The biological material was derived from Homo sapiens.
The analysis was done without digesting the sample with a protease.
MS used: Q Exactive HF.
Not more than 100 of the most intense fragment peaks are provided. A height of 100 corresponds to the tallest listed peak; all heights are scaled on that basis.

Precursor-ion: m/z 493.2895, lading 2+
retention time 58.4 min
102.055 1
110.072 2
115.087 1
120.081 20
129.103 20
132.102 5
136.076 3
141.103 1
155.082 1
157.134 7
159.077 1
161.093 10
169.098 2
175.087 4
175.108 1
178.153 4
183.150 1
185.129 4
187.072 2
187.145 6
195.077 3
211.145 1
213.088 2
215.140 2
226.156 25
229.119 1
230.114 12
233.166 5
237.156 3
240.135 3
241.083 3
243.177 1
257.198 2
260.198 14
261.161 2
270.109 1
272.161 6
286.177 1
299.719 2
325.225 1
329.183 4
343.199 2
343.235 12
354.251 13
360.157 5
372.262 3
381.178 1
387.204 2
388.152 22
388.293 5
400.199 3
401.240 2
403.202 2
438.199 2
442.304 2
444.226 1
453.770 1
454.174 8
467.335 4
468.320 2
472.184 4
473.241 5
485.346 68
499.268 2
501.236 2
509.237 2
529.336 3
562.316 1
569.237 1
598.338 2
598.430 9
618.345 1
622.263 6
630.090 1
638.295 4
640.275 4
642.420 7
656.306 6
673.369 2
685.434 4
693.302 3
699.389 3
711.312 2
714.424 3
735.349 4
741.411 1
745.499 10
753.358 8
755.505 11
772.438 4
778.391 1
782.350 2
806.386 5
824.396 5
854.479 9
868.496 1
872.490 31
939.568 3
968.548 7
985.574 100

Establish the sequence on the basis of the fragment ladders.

The 2+ precursor at m/z 493.2895 corresponds to a neutral mass of 984.564 Da.

Starting from water plus a proton (19.018), the y series reads from the C-terminus:
y1 132.102: +113.084 = L/I
y2 260.198: +128.096 = K
y3 388.293: +128.095 = K
y4 485.346: +97.053 = P
y5 598.430: +113.084 = L/I
y6 745.499: +147.069 = F
Last y -> MH+ (whole peptide): 240.07 = maybe C + H; order not shown

b series (read from the N-terminus; start 1.007, a proton):
b2 241.083: +240.076 = maybe C + H; order not shown
b3 388.152: +147.069 = F
b4 501.236: +113.084 = L/I
b? 854.479: +353.243 = a gap, not read here
Spacing between the final b ion and MH+ minus water: 113.08 = L/I

The steps fix <gap 240.076>FLPKKL, where a mass stands for residues that they leave open. I and L are not distinguished.

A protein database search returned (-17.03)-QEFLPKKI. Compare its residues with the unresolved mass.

(-17.03)-QE weighs 240.075, for the gap of 240.076.
Calculated mass 984.564 Da; observed 984.564 Da.

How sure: 99%
Assignments:
- 102.06: imm E
- 120.08: imm F
- 132.10: y1
- 213.09: a2
- 241.08: b2
- 243.18: y4++
- 260.20: y2
- 299.72: y5++
- 354.25: int. PKK
- 360.16: a3
- 388.15: b3
- 388.29: y3
- 467.34: y4-H2O
- 468.32: y4-NH3
- 473.24: a4
- 485.35: y4
- 501.24: b4
- 598.43: y5
- 745.50: y6
- 854.48: b7
- 985.57: parent